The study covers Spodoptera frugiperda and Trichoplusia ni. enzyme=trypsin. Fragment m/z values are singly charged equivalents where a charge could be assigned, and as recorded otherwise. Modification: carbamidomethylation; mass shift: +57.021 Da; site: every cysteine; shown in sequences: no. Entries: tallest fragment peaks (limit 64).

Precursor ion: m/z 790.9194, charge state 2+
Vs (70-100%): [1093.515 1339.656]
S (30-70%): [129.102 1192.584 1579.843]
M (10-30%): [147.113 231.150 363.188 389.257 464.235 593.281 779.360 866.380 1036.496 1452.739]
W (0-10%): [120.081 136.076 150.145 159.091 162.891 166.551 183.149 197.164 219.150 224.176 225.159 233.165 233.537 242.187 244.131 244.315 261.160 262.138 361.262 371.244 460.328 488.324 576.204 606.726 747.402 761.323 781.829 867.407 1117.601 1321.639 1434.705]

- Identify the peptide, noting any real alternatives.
  KLFVGGLSWETTDK (0.99)

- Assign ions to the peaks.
  immonium F at 120.081, y1-H2O at 129.102, y1 at 147.113, immonium W at 159.091, b2-H2O at 224.176, b2-NH3 at 225.159, internal LF-CO at 233.165, b2 at 242.187, y2-H2O at 244.131, internal LF at 261.160, y2 at 262.138, a3 at 361.262, y3 at 363.188, b3-H2O at 371.244, b3 at 389.257, a4 at 460.328, y4 at 464.235, b4 at 488.324, y5 at 593.281, y6 at 779.360, y7 at 866.380, y9 at 1036.496, y10 at 1093.515, b10 at 1117.601, y11 at 1192.584, y12-H2O at 1321.639, y12 at 1339.656, y13 at 1452.739

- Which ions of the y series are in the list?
  y1, y2, y3, y4, y5, y6, y7, y9, y10, y11, y12 and y13.